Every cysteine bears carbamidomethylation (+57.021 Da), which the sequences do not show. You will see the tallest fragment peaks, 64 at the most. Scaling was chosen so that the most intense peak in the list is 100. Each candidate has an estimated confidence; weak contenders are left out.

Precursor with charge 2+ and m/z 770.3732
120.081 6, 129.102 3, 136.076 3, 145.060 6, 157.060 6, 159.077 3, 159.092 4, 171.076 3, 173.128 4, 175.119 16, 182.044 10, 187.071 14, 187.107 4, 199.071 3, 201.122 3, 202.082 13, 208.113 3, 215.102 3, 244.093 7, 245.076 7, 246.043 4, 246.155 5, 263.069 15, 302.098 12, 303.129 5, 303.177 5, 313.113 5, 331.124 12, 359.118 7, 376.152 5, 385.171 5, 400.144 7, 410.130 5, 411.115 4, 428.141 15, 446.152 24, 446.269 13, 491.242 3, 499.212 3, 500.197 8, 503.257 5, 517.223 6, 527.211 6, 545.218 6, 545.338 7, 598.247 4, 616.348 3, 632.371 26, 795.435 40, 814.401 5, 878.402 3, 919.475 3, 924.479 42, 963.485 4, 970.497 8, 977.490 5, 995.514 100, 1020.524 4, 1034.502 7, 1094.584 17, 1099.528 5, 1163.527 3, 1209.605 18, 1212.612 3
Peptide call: SGGEDVAEYSVSLAR
Match probability: 0.99
Modified residues: none | Calculated mass: 1538.7213 Da | Matched intensity: 75% | Bonds covered: 12 of 14 | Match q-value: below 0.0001
Marked peaks: 995.514 is y9, 924.479 is y8, 795.435 is y7, 632.371 is y6, 446.152 is b5, 1209.605 is y11, 1094.584 is y10, 175.119 is y1, 428.141 is b5-H2O, 187.071 is GE internal, 446.269 is y4, 202.082 is b3, 331.124 is b4, 302.098 is GED internal, 545.338 is y5, 359.118 is GGED internal, 244.093 is GGE internal, 245.076 is ED internal, 527.211 is b6-H2O, 145.060 is b2, 517.223 is a6, 545.218 is b6, 977.490 is y9-H2O, 246.155 is y2, 303.129 is a4, 313.113 is b4-H2O, 187.107 is SV internal, 598.247 is b7-H2O, 173.128 is SL-CO internal, 215.102 is DV internal, 136.076 is imm(Y), 159.077 is GE-CO internal, 201.122 is SL internal

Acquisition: The protein sample was treated with trypsin for digestion. Fragmentation: HCD; instrument: Q Exactive.